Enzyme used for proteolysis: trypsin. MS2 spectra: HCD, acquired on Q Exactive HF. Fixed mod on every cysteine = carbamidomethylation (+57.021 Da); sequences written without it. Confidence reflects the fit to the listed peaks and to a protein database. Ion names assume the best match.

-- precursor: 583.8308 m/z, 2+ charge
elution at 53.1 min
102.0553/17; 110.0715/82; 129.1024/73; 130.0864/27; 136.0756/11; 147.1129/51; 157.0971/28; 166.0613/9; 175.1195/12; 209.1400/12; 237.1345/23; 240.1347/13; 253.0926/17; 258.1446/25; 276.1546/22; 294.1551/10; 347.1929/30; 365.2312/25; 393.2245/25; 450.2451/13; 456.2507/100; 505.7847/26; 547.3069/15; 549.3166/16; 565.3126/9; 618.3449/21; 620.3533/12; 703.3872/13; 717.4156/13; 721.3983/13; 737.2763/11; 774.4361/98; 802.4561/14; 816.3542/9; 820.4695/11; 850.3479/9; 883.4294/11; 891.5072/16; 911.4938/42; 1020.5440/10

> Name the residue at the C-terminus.
That is lysine (K).

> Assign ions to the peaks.
147.11	y1 +K
276.15	y2 +E
347.19	y3 +A
547.31	y5 +TV
618.34	y6 +A
717.42	y7 +V
774.44	y8 +G
911.49	y9 +H
456.25	y9^2
505.78	y10^2 +V
157.10	b2 +GV
393.22	b4 +VH
450.25	b5 +G
549.32	b6 +V
620.35	b7 +A
721.40	b8 +T
820.47	b9 +V
891.51	b10 +A
1020.54	b11 +E
130.09	y1-NH3
258.14	y2-H2O
703.39	b8-H2O
802.46	b9-H2O
129.10	a2
365.23	a4
209.14	VH-CO internal
237.13	VH internal
294.16	VHG internal
102.06	E immonium
110.07	H immonium

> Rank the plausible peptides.
GVVHGVATVAEK, confident

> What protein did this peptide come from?
Alpha-synuclein (SNCA, P37840), residues 47 to 58.

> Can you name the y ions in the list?
y1, y2, y3, y5, y6, y7, y8, y9 and y10.

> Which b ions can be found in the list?
b2, b4, b5, b6, b7, b8, b9, b10 and b11.